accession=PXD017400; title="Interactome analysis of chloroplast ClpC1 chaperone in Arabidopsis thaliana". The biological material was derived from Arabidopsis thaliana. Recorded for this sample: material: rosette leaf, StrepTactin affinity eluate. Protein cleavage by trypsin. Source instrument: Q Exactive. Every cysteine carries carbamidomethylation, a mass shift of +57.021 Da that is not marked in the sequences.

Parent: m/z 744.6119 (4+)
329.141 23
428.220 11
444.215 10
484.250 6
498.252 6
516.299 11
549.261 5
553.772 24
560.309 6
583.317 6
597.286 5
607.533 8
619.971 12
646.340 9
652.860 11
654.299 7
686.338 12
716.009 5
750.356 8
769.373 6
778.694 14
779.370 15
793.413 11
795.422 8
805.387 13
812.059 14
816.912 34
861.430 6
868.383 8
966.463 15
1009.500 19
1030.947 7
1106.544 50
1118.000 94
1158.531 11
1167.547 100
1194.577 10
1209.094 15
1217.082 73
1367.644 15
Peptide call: TINDVVVSESNHELASSSPSEFEKNQK, 90%
Molecular formula: C125H199N35O49
Calculated mass: 2974.4156 Da
Explained intensity: 66%
Bond coverage: 12 of 26
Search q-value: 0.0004
Protein: Cytosolic sulfotransferase 17 (SOT17, Q9FZ80)
Protein positions: 5-31
Precursor neutral mass: 2974.418 Da
Residues whose order the peaks leave open: T1-D4, S8-S10, N11-L14, S20-E21, E23-K27
Identified fragments:
int. NDV	329.141
b4+	444.215
y9++	553.772
y10++	597.286
y5+	646.340
b14++	769.373
y21+++	778.694
y6+	793.413
y17++	966.463
y8+	1009.500
y9+	1106.544
y20++	1118.000
y21-H2O++	1158.531
y21++	1167.547
y22++	1217.082
y12+	1367.644